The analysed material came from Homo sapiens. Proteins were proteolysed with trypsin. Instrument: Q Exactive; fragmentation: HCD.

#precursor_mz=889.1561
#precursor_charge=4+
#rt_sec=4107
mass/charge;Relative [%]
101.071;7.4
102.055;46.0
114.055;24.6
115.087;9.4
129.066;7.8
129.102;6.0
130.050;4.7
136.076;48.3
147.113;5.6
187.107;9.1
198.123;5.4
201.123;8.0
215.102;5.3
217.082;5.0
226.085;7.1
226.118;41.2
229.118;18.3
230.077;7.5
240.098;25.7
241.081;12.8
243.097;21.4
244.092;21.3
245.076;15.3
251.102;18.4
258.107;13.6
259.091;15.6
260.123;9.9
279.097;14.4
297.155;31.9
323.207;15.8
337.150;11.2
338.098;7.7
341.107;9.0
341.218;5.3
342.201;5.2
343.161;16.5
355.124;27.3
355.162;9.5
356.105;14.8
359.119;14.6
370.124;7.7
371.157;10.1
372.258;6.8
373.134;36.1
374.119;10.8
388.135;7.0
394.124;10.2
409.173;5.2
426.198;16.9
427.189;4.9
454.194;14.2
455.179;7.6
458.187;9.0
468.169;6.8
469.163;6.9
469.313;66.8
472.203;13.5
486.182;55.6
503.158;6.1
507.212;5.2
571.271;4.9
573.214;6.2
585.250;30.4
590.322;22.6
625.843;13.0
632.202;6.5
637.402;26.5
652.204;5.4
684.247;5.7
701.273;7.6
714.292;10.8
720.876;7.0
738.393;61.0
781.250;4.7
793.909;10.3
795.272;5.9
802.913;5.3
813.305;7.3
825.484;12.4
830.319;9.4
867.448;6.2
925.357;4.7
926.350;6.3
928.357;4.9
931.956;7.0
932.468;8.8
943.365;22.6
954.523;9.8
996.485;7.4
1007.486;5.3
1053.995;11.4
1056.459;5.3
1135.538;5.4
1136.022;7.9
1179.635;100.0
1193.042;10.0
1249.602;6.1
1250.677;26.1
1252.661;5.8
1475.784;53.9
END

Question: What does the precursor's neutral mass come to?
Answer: 3552.595 Da, calculated as (m/z − 1.00728) × 4.

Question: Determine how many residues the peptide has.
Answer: Peptide length = 31 residues.

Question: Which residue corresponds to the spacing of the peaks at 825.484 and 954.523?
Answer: The match is glutamate (E): gap 129.039, residue mass 129.043.

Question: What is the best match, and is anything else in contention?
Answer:
1. [Acetyl]-AEQDVENDLLDYDEEEEPQAPQESTPAPPKK: 99%

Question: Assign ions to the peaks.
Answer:
- imm. Q, 101.071
- imm. E, 102.055
- b1, 114.055
- y1-H2O, 129.102
- imm. Y, 136.076
- y1, 147.113
- int(PQ-CO), 198.123
- int(VE-CO), 201.123
- a2, 215.102
- int(ES), 217.082
- int(PQ), 226.118
- int(VE), 229.118
- int(ND), 230.077
- int(EQ-H2O), 240.098
- int(EE-H2O), 241.081
- b2, 243.097
- int(QD), 244.092
- int(DE), 245.076
- int(DY-CO), 251.102
- int(EQ), 258.107
- int(EE), 259.091
- int(DY), 279.097
- int(PQA), 297.155
- int(PPK), 323.207
- int(EPQ-H2O), 337.150
- int(END-H2O), 341.107
- int(DLL), 342.201
- a3, 343.161
- int(EQD-H2O), 355.124
- int(EPQ), 355.162
- int(END), 359.119
- int(EEE-H2O), 370.124
- b3, 371.157
- y3, 372.258
- int(EQD), 373.134
- int(DEE), 374.119
- int(EEE), 388.135
- int(DYD), 394.124
- int(EPQA), 426.198
- a4, 458.187
- b4-H2O, 468.169
- b4-NH3, 469.163
- y4, 469.313
- int(EQDV), 472.203
- b4, 486.182
- int(DEEE), 503.158
- int(LDYD), 507.212
- b5, 585.250
- y11^2, 590.322
- y12^2, 625.843
- y6, 637.402
- b6, 714.292
- y14^2, 738.393
- y15-H2O^2, 793.909
- y15^2, 802.913
- y8, 825.484
- y16^2, 867.448
- b8-H2O, 925.357
- y17^2, 931.956
- b8, 943.365
- y9, 954.523
- y18^2, 996.485
- y19^2, 1053.995
- b9, 1056.459
- y20^2, 1135.538
- y11, 1179.635
- y21^2, 1193.042
- y12, 1250.677
- y14, 1475.784

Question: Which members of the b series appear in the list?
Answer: b1, b2, b3, b4, b5, b6, b8 and b9.

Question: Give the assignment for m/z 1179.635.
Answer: The ion y11 gives the peak at m/z 1179.635; it corresponds to the last 11 residues (PQESTPAPPKK), charge 1+.

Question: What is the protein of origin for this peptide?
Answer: ATP-dependent RNA helicase DDX39A (DDX39A, O00148), residues 2 to 32.

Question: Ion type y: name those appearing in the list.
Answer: y1, y3, y4, y6, y8, y9, y11, y12, y14, y15, y16, y17, y18, y19, y20 and y21.